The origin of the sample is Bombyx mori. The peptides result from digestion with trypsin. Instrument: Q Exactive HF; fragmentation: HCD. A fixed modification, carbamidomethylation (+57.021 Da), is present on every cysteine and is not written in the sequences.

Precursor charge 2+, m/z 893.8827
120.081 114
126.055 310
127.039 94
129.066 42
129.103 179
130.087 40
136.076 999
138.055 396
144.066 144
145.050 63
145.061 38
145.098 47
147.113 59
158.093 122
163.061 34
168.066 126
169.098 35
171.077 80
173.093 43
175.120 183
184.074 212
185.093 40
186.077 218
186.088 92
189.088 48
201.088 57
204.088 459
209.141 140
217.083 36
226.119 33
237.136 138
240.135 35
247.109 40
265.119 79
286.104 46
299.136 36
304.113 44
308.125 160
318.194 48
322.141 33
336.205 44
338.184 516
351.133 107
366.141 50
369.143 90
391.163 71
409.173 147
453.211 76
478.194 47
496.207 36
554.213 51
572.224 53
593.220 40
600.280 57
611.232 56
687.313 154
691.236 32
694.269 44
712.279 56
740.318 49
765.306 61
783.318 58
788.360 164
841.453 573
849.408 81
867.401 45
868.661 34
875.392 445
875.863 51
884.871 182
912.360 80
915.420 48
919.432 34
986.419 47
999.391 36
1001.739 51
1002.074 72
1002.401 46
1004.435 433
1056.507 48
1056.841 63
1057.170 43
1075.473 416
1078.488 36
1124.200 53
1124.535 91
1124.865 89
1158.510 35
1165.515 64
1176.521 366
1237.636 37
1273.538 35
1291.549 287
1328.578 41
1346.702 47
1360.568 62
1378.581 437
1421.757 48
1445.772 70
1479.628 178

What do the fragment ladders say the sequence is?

Precursor (2+) at m/z 893.8827: neutral mass 1785.751 Da.

y series | from C-terminus | start H2O + H+ (19.018):
y1 175.120: +156.102 = R
y2 338.184: +163.064 = Y
y3 453.211: +115.027 = D
y4 600.280: +147.069 = F
y5 687.313: +87.033 = S
y6 788.360: +101.047 = T
y7 875.392: +87.032 = S
y8 1004.435: +129.043 = E
y9 1075.473: +71.038 = A
y10 1176.521: +101.048 = T
y11 1291.549: +115.028 = D
y12 1378.581: +87.032 = S
y13 1479.628: +101.047 = T
The last y ion falls 307.13 short of MH+, which corresponds to a gap (residues unknown)

b fragments, read from the N-terminus, starting with one proton (1.007):
b2 145.061: +144.054 = a mass that would fit G + S
b3 308.125: +163.064 = Y
b4 409.173: +101.048 = T
b5 496.207: +87.034 = S
b6 611.232: +115.025 = D
b7 712.279: +101.047 = T
b8 783.318: +71.039 = A
b9 912.360: +129.042 = E
b10 999.391: +87.031 = S

These singly charged ions give only part of the sequence: [gap 144.054]YTSDTAESTSFDYR.

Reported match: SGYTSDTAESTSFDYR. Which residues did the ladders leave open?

SG weighs 144.053, for the gap of 144.054.
Total: 1785.733 Da calculated, 1785.751 Da from the precursor.

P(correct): 99%
Assigned peaks: y1+ (175.120), y2+ (338.184), y3+ (453.211), y4+ (600.280), y5+ (687.313), y6+ (788.360), y7+ (875.392), y8+ (1004.435), y9+ (1075.473), y10+ (1176.521), y11+ (1291.549), y12+ (1378.581), y13+ (1479.628), y13++ (740.318), b2+ (145.061), b3+ (308.125), b4+ (409.173), b5+ (496.207), b6+ (611.232), b7+ (712.279), b8+ (783.318), b9+ (912.360), b10+ (999.391), y1-NH3+ (158.093), y8-H2O+ (986.419), y10-H2O+ (1158.510), y11-H2O+ (1273.538), y12-H2O+ (1360.568), b4-H2O+ (391.163), b5-H2O+ (478.194), b6-H2O+ (593.220), b7-H2O+ (694.269), b8-H2O+ (765.306), parent-H2O++ (884.871), internal TA-CO (145.098), internal TS-H2O (171.077), internal TA (173.093), internal TS (189.088), internal AE (201.088), internal DT (217.083), internal YT-H2O (247.109), internal YT (265.119), internal TSD-H2O (286.104), internal TSD (304.113), internal GYT (322.141), imm. F (120.081), imm. Y (136.076)